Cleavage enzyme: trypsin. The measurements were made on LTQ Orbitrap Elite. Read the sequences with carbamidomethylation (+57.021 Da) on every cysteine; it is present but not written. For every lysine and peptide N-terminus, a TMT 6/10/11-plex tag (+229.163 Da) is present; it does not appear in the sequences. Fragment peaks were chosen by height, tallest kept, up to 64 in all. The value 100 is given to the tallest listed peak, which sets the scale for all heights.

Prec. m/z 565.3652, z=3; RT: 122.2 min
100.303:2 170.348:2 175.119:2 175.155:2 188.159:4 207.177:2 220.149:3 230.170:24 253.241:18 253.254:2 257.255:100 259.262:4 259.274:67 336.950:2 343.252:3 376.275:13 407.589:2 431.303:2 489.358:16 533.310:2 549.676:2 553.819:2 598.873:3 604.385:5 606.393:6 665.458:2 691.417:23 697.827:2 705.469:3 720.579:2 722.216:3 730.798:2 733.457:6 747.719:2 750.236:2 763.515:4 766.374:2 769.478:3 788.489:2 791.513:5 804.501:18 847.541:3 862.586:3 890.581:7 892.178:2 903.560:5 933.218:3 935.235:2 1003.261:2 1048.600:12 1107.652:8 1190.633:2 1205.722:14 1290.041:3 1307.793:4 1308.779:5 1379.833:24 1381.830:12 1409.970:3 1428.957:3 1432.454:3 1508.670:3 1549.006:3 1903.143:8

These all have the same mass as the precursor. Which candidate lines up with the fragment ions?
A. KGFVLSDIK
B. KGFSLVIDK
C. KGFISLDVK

Chosen: A (KGFVLSDIK).

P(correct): 99%
Assigned peaks: intact tag at 230.170 | y_1 at 376.275 | y_2 at 489.358 | y_3 at 604.385 | y_4 at 691.417 | a_3 at 763.515 | b_3 at 791.513 | y_5 at 804.501 | precursor++ at 847.541 | a_4 at 862.586 | b_4 at 890.581 | y_6 at 903.560 | y_8 at 1107.652 | b_7 at 1205.722